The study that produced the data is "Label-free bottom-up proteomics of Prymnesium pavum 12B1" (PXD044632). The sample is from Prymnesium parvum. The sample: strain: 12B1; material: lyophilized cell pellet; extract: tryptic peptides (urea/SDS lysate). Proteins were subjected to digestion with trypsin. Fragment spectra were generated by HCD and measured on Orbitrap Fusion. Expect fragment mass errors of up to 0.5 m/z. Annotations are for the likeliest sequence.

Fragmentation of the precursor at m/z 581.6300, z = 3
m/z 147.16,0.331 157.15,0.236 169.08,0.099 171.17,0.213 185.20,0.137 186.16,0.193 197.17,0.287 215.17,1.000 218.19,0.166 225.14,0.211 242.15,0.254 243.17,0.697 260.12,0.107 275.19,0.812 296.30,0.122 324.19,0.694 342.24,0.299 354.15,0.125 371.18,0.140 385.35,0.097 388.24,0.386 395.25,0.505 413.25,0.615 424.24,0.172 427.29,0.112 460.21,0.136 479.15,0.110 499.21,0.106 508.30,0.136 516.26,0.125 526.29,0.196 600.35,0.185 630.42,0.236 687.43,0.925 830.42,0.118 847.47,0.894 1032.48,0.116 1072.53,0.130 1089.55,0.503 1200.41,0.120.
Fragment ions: 147.16 [y1 +K] | 218.19 [y2 +A] | 275.19 [y3 +G] | 388.24 [y4 +I] | 516.26 [y5 +Q] | 630.42 [y6 +N] | 687.43 [y7 +G] | 847.47 [y8 +C[+57.0215]] | 424.24 [y8++] | 1032.48 [y10 +GQ] | 1089.55 [y11 +G] | 243.17 [b2 +EI] | 342.24 [b3 +V] | 413.25 [b4 +A] | 526.29 [b5 +I] | 371.18 [y4-NH3] | 830.42 [y8-NH3] | 1072.53 [y11-NH3] | 225.14 [b2-H2O] | 324.19 [b3-H2O] | 395.25 [b4-H2O] | 508.30 [b5-H2O] | 215.17 [a2]
Candidate: EIVAIQGGQC[+57.0215]GNQIGAK - 0.99
Calculated monoisotopic mass: 1741.8781 Da
Precursor error: -5.7 ppm
Explained intensity: 78%
Backbone bonds with an ion: 14 of 16